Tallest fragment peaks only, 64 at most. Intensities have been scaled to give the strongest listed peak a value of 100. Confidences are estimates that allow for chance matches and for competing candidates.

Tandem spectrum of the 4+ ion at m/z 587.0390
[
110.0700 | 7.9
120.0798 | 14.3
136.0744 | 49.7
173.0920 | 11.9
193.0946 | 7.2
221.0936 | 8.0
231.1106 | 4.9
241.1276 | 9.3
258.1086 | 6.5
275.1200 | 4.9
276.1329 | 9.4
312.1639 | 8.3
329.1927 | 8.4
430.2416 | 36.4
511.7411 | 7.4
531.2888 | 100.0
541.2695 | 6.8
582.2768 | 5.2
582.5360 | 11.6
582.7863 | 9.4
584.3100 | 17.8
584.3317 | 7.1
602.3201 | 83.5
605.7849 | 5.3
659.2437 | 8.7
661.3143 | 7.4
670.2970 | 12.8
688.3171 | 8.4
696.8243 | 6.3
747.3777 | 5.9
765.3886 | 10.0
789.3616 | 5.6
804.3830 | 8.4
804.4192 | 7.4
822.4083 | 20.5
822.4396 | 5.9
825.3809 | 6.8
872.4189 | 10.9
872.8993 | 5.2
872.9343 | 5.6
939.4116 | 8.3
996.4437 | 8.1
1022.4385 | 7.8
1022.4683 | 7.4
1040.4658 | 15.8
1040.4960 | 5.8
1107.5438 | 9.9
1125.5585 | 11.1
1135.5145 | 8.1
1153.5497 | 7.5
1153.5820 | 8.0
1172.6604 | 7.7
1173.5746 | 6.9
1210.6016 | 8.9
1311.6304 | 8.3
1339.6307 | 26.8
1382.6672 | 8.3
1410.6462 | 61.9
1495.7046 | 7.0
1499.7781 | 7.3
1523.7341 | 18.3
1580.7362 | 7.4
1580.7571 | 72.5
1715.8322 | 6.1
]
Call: AGFQFHHNTIGEALGYATTRPG
Estimated probability: 0.99
Calculated mass: 2344.1349 Da
Error: -3.4 ppm
Intensity explained: 82%
Bond coverage: 16 of 21
Neutral mass: 2344.127 Da
Residues the ladder does not order: A1-F3, Q4-H6, P21-G22
Annotation: imm(H) at 110.0700; imm(F) at 120.0798; imm(Y) at 136.0744; y(2) at 173.0920; GY-CO internal at 193.0946; GY internal at 221.0936; GEA internal at 258.1086; HH internal at 275.1200; b(3) at 276.1329; y(3)-NH3 at 312.1639; y(3) at 329.1927; y(4) at 430.2416; b(9)-H2O++ at 511.7411; y(5) at 531.2888; precursor-H2O++++ at 582.5360; precursor-NH3++++ at 582.7863; y(6)-H2O at 584.3100; y(6) at 602.3201; b(11)++ at 605.7849; b(12)-H2O++ at 661.3143; b(12)++ at 670.2970; b(6) at 688.3171; b(13)-H2O++ at 696.8243; y(7)-H2O at 747.3777; y(7) at 765.3886; y(8)-H2O at 804.3830; y(8) at 822.4083; b(7) at 825.3809; b(16)++ at 872.4189; b(16)++ M+1 at 872.9343; b(8) at 939.4116; b(9)-H2O at 1022.4683; b(9) at 1040.4658; a(10) at 1125.5585; b(10) at 1153.5497; a(12) at 1311.6304; b(12) at 1339.6307; a(13) at 1382.6672; b(13) at 1410.6462; b(14) at 1523.7341; b(15) at 1580.7571

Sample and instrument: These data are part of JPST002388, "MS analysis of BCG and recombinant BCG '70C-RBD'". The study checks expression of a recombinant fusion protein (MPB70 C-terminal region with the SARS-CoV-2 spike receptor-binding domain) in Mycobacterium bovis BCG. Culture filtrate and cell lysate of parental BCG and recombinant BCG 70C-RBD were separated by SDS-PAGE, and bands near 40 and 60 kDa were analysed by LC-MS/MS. Recorded for this sample: organism: Mycobacterium bovis BCG; medium: Sauton medium; extract: SDS-PAGE gel band, in-gel trypsin digest. Digestion: trypsin. The instrument was TripleTOF 5600.